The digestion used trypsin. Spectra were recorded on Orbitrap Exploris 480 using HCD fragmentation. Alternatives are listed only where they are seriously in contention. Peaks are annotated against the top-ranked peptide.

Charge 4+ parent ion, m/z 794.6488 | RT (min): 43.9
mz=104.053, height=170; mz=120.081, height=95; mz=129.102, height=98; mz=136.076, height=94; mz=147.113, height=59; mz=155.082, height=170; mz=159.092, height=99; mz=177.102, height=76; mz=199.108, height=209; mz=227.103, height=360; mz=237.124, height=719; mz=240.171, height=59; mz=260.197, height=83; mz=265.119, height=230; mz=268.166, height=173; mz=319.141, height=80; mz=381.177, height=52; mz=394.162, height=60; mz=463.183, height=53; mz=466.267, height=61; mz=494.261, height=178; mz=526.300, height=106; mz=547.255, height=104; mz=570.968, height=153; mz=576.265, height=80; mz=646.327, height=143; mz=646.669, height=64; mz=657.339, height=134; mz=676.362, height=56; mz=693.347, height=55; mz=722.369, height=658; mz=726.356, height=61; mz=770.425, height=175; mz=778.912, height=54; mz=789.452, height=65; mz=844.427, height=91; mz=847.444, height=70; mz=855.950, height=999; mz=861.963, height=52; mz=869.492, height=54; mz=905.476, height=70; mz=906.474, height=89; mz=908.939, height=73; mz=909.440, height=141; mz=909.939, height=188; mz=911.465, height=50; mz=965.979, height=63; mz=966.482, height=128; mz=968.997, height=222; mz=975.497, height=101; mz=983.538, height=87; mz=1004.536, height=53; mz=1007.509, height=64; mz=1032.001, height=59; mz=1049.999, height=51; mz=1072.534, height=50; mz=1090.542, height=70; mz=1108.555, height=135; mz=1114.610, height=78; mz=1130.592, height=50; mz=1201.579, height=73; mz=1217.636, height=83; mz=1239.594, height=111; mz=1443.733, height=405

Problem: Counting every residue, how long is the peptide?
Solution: 28 amino acid residues.

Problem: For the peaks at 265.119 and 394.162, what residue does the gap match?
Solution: Here the gap is 129.043, a match for glutamate (E) with its residue mass of 129.043.

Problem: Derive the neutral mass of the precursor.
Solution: The value is 3174.566 Da, the product of (m/z − 1.00728) and 4.

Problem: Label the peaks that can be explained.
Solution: y1 147.113, y2 260.197, y4 526.300, y5 657.339, y6 770.425, y7 869.492, y8 983.538, y10 1217.636, y12 1443.733, y12^2+ 722.369, y13^2+ 778.912, y15^2+ 855.950, y15^3+ 570.968, y17^2+ 968.997, y17^3+ 646.327, b2 265.119, b3 394.162, b6 693.347, b9 1007.509, b10 1108.555, b11 1239.594, y1-H2O 129.102, y16-H2O^2+ 911.465, b4-H2O 463.183, b5-H2O 576.265, b10-H2O 1090.542, a2 237.124, int(PG) 155.082, int(PE-CO) 199.108, int(PE) 227.103, int(PGL) 268.166, int(PEPG) 381.177, int(PEPGL) 494.261, imm(M) 104.053, imm(F) 120.081, imm(Y) 136.076

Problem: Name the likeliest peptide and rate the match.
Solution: TYESIVKGETMPEPGLPESFNVLMHELK 99%